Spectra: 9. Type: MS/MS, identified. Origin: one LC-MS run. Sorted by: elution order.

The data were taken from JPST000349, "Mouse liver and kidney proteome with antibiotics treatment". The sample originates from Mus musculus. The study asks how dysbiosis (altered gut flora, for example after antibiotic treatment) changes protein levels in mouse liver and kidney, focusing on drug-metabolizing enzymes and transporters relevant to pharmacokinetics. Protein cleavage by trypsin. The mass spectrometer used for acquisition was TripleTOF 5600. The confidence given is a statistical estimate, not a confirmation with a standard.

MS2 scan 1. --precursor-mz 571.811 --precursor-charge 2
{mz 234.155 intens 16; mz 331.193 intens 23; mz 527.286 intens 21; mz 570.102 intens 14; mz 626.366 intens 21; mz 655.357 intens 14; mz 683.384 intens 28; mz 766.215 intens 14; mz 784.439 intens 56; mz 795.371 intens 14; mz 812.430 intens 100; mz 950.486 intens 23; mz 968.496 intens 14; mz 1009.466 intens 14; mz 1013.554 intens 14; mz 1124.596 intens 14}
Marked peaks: 331.193 (y3), 527.286 (b4), 626.366 (b5), 683.384 (b6), 812.430 (b7), 968.496 (y9-H2O)
Putative peptide: RIQEVGEPSK (high, 90%)
PTMs: none
Backbone bonds with an ion: 4 of 9
Order not shown by the fragments: R1-E4, P8-K10

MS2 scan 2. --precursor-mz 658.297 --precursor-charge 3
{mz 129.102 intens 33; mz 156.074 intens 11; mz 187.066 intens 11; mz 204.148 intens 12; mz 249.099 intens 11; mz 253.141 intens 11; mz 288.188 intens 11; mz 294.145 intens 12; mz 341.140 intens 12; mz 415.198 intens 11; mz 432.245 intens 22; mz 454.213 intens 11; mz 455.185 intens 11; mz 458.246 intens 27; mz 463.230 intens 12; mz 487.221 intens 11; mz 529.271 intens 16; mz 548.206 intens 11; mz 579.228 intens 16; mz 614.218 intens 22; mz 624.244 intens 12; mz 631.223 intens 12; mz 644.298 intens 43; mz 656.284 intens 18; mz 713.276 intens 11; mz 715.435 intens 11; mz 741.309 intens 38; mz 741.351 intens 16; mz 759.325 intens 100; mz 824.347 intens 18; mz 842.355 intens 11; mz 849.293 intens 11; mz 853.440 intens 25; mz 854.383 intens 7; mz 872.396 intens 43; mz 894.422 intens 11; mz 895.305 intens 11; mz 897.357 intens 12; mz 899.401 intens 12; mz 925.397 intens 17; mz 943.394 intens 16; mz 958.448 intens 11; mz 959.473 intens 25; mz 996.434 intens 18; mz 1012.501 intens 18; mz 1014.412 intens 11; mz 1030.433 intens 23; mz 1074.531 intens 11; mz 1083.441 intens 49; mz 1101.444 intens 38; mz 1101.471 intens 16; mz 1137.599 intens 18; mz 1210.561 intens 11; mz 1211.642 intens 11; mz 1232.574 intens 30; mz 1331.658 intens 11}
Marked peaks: 294.145 (y5^2), 644.298 (y6), 759.325 (y7), 872.396 (y8), 1232.574 (y12), 1331.658 (y13), 741.309 (b7), 842.355 (b8), 943.394 (b9), 1014.412 (b10), 1101.471 (b11), 129.102 (y1-H2O), 854.383 (y8-H2O), 824.347 (b8-H2O), 925.397 (b9-H2O), 996.434 (b10-H2O), 1083.441 (b11-H2O), 656.284 (b13-H2O^2)
Putative peptide: ADGTC[+57.0215]HVTTASLDGESSHK (very high, 99%)
PTMs: carbamidomethylation on C5
Backbone bonds with an ion: 9 of 18
Order not shown by the fragments: A1-H6, E15-K19

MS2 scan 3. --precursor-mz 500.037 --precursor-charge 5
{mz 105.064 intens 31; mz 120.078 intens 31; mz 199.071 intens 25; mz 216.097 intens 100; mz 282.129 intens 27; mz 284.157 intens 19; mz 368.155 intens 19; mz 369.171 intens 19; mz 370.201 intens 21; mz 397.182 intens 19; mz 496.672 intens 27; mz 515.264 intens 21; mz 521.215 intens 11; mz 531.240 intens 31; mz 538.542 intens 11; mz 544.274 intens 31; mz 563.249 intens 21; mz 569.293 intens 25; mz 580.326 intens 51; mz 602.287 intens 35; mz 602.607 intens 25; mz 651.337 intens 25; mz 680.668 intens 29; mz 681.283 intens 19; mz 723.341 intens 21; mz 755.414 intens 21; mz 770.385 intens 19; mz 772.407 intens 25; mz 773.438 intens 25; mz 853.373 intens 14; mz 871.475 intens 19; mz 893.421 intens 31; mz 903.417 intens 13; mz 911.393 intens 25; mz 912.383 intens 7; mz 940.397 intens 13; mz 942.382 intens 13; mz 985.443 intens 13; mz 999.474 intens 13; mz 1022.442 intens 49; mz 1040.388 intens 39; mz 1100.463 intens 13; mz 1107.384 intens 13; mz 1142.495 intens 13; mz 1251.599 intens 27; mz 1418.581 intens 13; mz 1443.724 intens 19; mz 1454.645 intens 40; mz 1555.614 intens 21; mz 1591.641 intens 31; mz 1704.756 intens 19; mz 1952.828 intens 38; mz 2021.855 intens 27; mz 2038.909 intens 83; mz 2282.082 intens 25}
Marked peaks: 515.264 (y5), 602.287 (y6), 911.393 (y9), 1704.756 (y16), 903.417 (y17^2), 602.607 (y17^3), 723.341 (y20^3), 216.097 (b2), 544.274 (b5), 2038.909 (b19), 1022.442 (y10-H2O), 199.071 (b2-NH3), 2021.855 (b19-NH3), 120.078 (imm. F)
Putative peptide: SQLQSFTIHEDAVEGDHSGHSSK (high, 90%)
PTMs: none
Backbone bonds with an ion: 9 of 22
Order not shown by the fragments: S1-Q2, Q4-S5, I8-E14, G15-H17, H20-K23

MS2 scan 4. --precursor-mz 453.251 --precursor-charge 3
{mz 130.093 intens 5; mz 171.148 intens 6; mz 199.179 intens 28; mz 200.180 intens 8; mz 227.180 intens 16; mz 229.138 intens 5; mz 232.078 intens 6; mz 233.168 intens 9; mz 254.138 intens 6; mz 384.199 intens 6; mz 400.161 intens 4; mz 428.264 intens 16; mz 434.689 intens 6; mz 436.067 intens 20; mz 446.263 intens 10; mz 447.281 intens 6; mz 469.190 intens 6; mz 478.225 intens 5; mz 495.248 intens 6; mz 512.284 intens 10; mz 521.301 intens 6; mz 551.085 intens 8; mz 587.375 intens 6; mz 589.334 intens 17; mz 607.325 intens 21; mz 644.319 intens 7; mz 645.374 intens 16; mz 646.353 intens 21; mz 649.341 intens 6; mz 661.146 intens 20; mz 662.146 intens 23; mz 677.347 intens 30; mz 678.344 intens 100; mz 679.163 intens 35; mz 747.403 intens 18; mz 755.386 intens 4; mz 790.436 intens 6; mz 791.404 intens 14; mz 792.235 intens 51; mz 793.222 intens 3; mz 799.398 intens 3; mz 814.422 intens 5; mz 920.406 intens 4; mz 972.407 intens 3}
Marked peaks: 589.334 (y7), 646.353 (y8), 747.403 (y9), 512.284 (b5), 229.138 (y5-H2O^2), 495.248 (b5-NH3)
Putative peptide: NQVAVVTGGGTGIGK (high, 90%)
PTMs: none
Backbone bonds with an ion: 4 of 14
Order not shown by the fragments: N1-V5, G9-K15

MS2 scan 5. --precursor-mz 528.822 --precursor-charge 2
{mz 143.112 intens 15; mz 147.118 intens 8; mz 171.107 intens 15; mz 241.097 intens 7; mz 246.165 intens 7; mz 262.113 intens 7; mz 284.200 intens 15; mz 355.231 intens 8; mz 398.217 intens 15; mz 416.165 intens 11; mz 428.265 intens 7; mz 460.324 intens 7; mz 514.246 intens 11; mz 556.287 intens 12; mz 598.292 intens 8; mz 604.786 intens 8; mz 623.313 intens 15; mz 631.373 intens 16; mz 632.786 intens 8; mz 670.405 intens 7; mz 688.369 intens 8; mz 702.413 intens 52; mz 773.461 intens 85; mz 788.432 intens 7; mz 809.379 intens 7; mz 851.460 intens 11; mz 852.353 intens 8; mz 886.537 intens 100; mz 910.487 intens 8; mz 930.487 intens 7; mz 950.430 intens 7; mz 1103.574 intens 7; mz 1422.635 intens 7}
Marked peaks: 631.373 (y6), 702.413 (y7), 773.461 (y8), 886.537 (y9), 284.200 (b3), 355.231 (b4)
Putative peptide: AVLAANGSILK (high, 90%)
PTMs: none
Backbone bonds with an ion: 4 of 10
Order not shown by the fragments: A1-V2, N6-K11

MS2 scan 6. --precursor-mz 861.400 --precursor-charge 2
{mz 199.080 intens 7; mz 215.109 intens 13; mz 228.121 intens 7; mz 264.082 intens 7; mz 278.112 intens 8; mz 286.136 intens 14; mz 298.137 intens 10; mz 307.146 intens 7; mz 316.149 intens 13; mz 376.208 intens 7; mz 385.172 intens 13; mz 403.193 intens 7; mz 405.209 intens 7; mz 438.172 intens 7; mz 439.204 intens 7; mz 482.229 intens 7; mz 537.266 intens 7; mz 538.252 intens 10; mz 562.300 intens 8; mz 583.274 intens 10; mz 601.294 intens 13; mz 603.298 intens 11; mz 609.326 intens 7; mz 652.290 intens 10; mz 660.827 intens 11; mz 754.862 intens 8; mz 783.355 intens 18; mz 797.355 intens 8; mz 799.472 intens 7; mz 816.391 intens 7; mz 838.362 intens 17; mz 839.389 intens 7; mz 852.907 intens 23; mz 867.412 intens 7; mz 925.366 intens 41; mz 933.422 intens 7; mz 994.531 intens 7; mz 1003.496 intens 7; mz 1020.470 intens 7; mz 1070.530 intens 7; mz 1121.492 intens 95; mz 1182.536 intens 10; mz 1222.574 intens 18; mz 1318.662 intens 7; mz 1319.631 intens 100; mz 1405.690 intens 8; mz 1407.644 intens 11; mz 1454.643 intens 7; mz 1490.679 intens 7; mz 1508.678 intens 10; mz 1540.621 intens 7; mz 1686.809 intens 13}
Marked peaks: 307.146 (y2), 537.266 (y4), 652.290 (y5), 838.362 (y6), 1222.574 (y10), 1319.631 (y11), 215.109 (b2), 316.149 (b3), 403.193 (b4), 601.294 (b6), 1070.530 (b10), 1490.679 (y13-NH3), 298.137 (b3-H2O), 385.172 (b4-H2O), 482.229 (b5-H2O), 583.274 (b6-H2O), 852.907 (precursor-NH3^2)
Putative peptide: VDTSPTPVSWDVMC[+57.0215]K (very high, 99%)
PTMs: carbamidomethylation on C14
Backbone bonds with an ion: 9 of 14
Order not shown by the fragments: V1-D2, P7-S9, V12-M13, C14-K15

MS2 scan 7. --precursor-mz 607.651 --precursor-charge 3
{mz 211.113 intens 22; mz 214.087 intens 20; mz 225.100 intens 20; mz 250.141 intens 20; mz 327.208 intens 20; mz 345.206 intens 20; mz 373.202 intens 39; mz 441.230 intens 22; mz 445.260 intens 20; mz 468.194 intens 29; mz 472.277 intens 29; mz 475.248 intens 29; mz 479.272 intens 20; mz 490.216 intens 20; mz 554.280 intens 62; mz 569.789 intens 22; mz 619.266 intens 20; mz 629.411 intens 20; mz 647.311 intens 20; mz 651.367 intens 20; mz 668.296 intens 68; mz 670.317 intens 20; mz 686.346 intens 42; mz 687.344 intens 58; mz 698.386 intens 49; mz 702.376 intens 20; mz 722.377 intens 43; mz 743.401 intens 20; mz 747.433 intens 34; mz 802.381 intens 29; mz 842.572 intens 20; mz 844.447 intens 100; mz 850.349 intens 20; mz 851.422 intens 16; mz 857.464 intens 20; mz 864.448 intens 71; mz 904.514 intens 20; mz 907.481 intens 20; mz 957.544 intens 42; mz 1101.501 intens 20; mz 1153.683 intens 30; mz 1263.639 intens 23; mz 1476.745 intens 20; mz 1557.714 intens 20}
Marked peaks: 373.202 (y3), 844.447 (y7), 957.544 (y8), 479.272 (y8^2), 1153.683 (y10), 225.100 (b2), 668.296 (b6)
Putative peptide: SHSQDIPVIPNLFPEK (high, 90%)
PTMs: none
Backbone bonds with an ion: 5 of 15
Order not shown by the fragments: S1-H2, S3-I6, P7-V8, P10-F13, P14-K16

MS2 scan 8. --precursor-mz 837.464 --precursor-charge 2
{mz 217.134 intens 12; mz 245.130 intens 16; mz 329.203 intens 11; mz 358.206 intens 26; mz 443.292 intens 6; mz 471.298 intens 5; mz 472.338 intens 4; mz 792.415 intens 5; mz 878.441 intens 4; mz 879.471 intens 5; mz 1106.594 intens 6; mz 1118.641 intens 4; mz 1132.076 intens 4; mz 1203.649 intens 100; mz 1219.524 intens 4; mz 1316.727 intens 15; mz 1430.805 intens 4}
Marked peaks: 1106.594 (y10), 1203.649 (y11), 1316.727 (y12), 245.130 (b2), 471.298 (b4), 217.134 (a2)
Putative peptide: PFLLPVESVYSIPGR (high, 85%)
PTMs: none
Backbone bonds with an ion: 4 of 14
Order not shown by the fragments: P1-F2, V6-R15

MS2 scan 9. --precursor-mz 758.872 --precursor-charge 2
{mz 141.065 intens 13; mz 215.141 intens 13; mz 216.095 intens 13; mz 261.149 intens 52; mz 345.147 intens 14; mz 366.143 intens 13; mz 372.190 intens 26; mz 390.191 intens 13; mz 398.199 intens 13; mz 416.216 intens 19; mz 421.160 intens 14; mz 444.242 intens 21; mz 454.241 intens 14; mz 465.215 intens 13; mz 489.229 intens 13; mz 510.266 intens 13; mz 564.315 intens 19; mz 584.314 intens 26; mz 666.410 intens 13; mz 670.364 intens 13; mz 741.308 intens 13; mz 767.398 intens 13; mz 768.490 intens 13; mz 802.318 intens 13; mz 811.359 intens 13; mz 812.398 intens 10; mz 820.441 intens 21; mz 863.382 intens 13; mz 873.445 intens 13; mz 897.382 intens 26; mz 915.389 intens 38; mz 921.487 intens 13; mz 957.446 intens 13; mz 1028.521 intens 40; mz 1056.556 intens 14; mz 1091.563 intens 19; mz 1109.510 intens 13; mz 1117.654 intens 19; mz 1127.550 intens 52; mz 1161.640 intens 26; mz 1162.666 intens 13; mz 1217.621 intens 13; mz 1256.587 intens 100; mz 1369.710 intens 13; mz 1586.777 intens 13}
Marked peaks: 261.149 (y2), 390.191 (y3), 345.147 (b4), 802.318 (b9), 915.389 (b10), 1127.550 (b12), 1256.587 (b13), 1369.710 (b14), 897.382 (b10-H2O), 216.095 (a3)
Putative peptide: AGDTVGEGDLLVELE (high, 90%)
PTMs: none
Backbone bonds with an ion: 6 of 14
Order not shown by the fragments: A1-T4, V5-D9, L11-V12